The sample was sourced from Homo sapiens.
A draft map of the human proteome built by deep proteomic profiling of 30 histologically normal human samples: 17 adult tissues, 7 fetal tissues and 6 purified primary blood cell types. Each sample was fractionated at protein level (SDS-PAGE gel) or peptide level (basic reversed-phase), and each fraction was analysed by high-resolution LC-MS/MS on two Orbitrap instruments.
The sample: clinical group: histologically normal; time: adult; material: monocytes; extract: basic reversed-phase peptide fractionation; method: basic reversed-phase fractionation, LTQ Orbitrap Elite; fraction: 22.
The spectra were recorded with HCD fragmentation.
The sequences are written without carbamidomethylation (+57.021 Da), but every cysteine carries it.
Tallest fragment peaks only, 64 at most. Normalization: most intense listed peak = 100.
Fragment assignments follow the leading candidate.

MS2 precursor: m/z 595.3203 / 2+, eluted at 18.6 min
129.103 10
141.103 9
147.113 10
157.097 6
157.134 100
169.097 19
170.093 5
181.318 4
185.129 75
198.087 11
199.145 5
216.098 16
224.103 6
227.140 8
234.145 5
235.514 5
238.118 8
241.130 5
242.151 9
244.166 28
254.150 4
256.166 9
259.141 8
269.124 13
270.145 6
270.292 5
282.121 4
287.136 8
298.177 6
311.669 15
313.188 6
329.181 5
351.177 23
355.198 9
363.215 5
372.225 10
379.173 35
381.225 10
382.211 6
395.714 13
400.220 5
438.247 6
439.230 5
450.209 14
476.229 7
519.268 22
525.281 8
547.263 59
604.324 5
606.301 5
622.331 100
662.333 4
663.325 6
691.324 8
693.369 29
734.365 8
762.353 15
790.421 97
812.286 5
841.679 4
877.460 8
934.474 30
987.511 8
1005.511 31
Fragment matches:
129.10  y1-H2O
141.10  PA-CO internal
147.11  y1
157.13  a2
169.10  PA internal
185.13  b2
198.09  AGS-H2O internal
216.10  AGS internal
227.14  y2-NH3
242.15  LAG internal
244.17  y2
256.17  b3
282.12  SGH internal
311.67  y6^2+
313.19  b4
329.18  LAGS internal
363.22  y3-H2O
372.23  a5
379.17  PSGH internal
381.23  y3
382.21  b5-H2O
395.71  y8^2+
400.22  b5
438.25  y4
439.23  y9^2+
476.23  PSGHP internal
525.28  y5
547.26  PAPSGH internal
604.32  y6-H2O
622.33  y6
693.37  y7
790.42  y8
877.46  y9
934.47  y10
987.51  y11-H2O
1005.51  y11
Likeliest peptide: ALAGSPAPSGHPK
Confidence: very strong, 99%
Lower-ranked matches: -
Monoisotopic mass: 1188.6251 Da; Neutral mass: 1188.626 Da